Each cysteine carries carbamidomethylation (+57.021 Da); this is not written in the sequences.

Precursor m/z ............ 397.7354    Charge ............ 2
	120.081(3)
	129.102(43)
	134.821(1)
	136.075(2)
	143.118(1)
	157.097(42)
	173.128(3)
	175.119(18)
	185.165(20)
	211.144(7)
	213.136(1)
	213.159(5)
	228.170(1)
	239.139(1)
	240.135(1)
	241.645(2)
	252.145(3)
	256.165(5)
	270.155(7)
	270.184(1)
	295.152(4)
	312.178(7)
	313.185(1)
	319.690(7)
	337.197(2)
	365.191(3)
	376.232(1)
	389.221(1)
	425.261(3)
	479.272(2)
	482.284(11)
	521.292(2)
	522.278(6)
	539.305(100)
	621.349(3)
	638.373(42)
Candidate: [+43.0058]-LVGGLHR [80%]
Precursor neutral mass: 793.456 Da
Fragment annotation:
ion	m/z
y(1)	175.119
y(2)	312.178
y(3)	425.261
y(4)	482.284
y(4)++	241.645
y(5)	539.305
y(5)++	270.155
y(6)	638.373
y(6)++	319.690
b(1)	157.097
b(2)	256.165
b(3)	313.185
y(2)-NH3	295.152
y(5)-NH3	522.278
y(6)-NH3	621.349
a(1)	129.102
a(2)	228.170
parent-NH3++	389.221
GGLH internal	365.191

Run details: The sample derives from Homo sapiens. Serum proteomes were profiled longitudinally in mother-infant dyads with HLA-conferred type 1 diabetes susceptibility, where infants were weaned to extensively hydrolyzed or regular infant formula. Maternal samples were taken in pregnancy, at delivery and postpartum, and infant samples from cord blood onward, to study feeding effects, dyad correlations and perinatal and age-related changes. Sample details: material: serum; clinical group: HLA-conferred type 1 diabetes risk; time: time of delivery. The protease here was trypsin. Peptides were fragmented with HCD and the spectra were recorded on Q Exactive HF.